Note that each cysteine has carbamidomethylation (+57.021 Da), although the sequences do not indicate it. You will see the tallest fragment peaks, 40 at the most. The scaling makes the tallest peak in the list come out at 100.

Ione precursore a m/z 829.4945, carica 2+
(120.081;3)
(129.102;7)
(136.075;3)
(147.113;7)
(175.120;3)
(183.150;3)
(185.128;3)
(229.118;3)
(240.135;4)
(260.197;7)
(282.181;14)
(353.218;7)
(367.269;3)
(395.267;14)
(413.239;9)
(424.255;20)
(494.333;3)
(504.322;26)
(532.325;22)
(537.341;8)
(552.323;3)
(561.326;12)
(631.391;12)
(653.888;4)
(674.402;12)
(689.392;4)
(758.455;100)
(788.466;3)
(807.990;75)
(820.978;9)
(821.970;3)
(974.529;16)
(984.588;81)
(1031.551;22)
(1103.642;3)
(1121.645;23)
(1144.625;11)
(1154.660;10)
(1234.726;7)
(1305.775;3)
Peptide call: [+43.0058]-VPLALHPVVGQPFLK
ID confidence: 0.99
Mods: carbamylation on the N-terminus; Monoisotopic mass: 1656.9715 Da; Mass error: +1.7 ppm; Organism: Homo sapiens; Neutral mass: 1656.974 Da
Annotation: 120.081 -> F immonium, 129.102 -> y1-H2O, 147.113 -> y1, 185.128 -> internal LA, 240.135 -> b2, 260.197 -> y2, 282.181 -> internal PLA, 353.218 -> b3, 395.267 -> internal PLAL, 424.255 -> b4, 504.322 -> y4, 532.325 -> internal PLALH, 537.341 -> b5, 561.326 -> y10++, 674.402 -> b6, 689.392 -> y6, 758.455 -> y14++, 788.466 -> y7, 820.978 -> prec-NH3++, 984.588 -> y9, 1121.645 -> y10, 1154.660 -> b11, 1234.726 -> y11, 1305.775 -> y12

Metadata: The analysed material came from Homo sapiens. The sample: strain: U2OS; treatment: untreated; time: 0 h; extract: His10-SUMO-2 conjugate purification (denaturing). Protein digestion was performed with trypsin. Fragmentation: HCD.